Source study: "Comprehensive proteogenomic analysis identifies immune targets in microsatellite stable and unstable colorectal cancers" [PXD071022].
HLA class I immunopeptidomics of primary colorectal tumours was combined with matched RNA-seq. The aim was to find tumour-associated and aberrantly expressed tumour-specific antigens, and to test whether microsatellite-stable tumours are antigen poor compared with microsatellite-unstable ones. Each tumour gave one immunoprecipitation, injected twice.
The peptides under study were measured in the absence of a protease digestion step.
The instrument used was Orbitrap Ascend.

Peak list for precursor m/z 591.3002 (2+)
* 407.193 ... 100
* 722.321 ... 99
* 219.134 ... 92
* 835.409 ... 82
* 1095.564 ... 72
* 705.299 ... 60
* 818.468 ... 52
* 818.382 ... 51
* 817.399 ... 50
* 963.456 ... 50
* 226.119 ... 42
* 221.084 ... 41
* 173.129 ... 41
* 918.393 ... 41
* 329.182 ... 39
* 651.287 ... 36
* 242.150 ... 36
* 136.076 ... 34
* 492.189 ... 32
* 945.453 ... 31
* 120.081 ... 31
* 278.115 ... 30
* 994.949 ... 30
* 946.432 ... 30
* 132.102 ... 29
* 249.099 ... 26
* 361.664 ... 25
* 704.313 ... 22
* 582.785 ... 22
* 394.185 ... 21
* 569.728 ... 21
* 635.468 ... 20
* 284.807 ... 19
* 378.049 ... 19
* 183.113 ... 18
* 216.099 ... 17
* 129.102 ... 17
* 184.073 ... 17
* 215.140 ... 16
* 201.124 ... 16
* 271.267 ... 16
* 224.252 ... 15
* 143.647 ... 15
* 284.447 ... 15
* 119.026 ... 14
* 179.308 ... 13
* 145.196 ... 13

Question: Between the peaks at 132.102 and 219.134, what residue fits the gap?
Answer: The residue matching the gap of 87.032 is serine (S), residue mass 87.032.

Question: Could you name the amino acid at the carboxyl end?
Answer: The residue is leucine or isoleucine (L/I).

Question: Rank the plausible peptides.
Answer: QHQQEALQSL
Estimated probability: 0.99
Not ruled out: none

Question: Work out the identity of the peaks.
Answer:
132.102: y1
201.124: y2-H2O
216.099: int(QS)
219.134: y2
242.150: int(LQ)
249.099: b2-NH3
329.182: y3-H2O
361.664: b6^2+
394.185: b3
582.785: p-NH3^2+
651.287: b5
704.313: b6-H2O
705.299: b6-NH3
722.321: b6
817.399: b7-H2O
818.382: b7-NH3
835.409: b7
945.453: b8-H2O
946.432: b8-NH3
963.456: b8

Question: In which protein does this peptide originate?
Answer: Solute carrier family 35 member E2B (SLC35E2B, P0CK96), residues 372 to 381.

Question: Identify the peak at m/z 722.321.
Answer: The annotation at m/z 722.321 is b6, which stands for the first 6 residues (QHQQEA), charge 1+.

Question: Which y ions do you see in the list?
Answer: y1 and y2.